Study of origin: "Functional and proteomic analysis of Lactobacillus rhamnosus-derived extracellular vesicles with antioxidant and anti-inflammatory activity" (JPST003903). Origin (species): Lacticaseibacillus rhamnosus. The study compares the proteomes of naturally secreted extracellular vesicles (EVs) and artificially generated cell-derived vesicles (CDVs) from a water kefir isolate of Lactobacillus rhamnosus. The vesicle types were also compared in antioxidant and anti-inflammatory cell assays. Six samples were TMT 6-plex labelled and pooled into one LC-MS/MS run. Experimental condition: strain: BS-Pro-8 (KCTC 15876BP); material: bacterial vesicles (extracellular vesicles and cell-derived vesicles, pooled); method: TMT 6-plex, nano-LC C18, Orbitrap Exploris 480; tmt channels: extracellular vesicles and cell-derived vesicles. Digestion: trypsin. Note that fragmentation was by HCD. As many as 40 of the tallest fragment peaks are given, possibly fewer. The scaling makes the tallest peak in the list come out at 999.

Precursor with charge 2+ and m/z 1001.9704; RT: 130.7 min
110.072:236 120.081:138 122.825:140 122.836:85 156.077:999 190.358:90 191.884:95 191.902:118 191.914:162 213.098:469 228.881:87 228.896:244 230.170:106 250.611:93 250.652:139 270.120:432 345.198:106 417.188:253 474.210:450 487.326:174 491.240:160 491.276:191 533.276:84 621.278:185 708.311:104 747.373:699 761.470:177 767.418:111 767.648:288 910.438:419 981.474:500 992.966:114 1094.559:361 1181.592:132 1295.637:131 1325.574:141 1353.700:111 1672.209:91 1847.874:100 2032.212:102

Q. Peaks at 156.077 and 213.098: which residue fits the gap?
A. With a residue mass of 57.021, glycine (G) matches the gap of 57.021.

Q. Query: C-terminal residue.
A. H (histidine).

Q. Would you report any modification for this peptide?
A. Yes, the peptide bears a TMT 6/10/11-plex tag on the N-terminus.

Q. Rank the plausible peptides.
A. (tmt)-DTSVDYALSNSFGFGGH (confidence 99%)

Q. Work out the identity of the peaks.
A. y1 156.077 | y2 213.098 | y3 270.120 | y4 417.188 | y5 474.210 | y6 621.278 | y7 708.311 | b1 345.198 | b3 533.276 | b5 747.373 | b6 910.438 | b7 981.474 | b8 1094.559 | b9 1181.592 | b10 1295.637 | b16 1847.874 | p-H2O^2 992.966 | imm. H 110.072 | imm. F 120.081 | tag ion 230.170

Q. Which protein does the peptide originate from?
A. 3-oxoacyl-[acyl-carrier-protein] synthase 2 (fabF, A0AB74IBG8), residues 387 to 403.

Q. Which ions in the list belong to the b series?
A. b1, b3, b5, b6, b7, b8, b9, b10 and b16.